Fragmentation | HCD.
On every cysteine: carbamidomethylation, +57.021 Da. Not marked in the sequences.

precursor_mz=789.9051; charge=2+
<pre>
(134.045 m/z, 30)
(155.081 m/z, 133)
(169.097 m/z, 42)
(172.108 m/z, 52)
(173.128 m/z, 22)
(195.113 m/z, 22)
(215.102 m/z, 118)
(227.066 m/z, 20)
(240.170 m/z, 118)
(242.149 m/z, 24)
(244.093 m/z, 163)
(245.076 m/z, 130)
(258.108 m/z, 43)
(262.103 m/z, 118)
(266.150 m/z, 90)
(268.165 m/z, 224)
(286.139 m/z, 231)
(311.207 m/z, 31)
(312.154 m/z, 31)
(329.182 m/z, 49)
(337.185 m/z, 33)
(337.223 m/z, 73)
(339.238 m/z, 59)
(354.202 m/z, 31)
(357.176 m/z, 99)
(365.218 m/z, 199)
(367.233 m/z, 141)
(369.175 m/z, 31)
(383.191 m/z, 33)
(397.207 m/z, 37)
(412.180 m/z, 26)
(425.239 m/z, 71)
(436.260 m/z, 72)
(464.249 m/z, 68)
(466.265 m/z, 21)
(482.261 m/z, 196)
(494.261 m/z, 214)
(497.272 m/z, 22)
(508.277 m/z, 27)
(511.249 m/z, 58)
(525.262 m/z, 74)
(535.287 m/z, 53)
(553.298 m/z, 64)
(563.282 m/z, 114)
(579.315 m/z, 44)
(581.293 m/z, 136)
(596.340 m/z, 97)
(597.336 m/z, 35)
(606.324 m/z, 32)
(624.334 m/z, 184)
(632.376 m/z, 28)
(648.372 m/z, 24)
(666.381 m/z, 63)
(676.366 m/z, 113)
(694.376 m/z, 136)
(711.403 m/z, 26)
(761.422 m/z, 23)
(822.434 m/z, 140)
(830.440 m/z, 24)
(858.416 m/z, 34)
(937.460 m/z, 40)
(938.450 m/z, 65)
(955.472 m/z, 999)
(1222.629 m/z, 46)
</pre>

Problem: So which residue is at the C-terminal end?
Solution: D, that is, aspartate.

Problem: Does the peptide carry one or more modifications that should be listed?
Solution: Negative.

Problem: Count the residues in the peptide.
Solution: Residues: 16.

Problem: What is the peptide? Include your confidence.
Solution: VDAAPGIPPAVESIQD
Confidence in the match: 99%
Close rivals: nothing close

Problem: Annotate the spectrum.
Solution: {"y1": 134.045, "y2": 262.103, "y8": 858.416, "y9": 955.472, "y12": 1222.629, "b2": 215.102, "b3": 286.139, "b4": 357.176, "b6": 511.249, "b7": 624.334, "y2-H2O": 244.093, "y2-NH3": 245.076, "y9-H2O": 937.460, "y9-NH3": 938.450, "b7-H2O": 606.324, "a4": 329.182, "a7": 596.340, "internal PG": 155.081, "internal AP": 169.097, "internal PP": 195.113, "internal IQ": 242.149, "internal DAA": 258.108, "internal PPA": 266.150, "internal PGI": 268.165, "internal PGIP": 365.218, "internal PAVE": 397.207, "internal PPAVE": 494.261, "internal PPAVES": 581.293}

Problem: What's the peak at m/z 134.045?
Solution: m/z 134.045 is labelled y1, which refers to the last residue (D), charge 1+.

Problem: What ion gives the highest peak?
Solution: m/z 955.472 is labelled y9, which refers to the last 9 residues (PPAVESIQD), charge 1+.

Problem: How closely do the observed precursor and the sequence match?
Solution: Since the calculated m/z is 789.9041, the error works out to +1.2 ppm.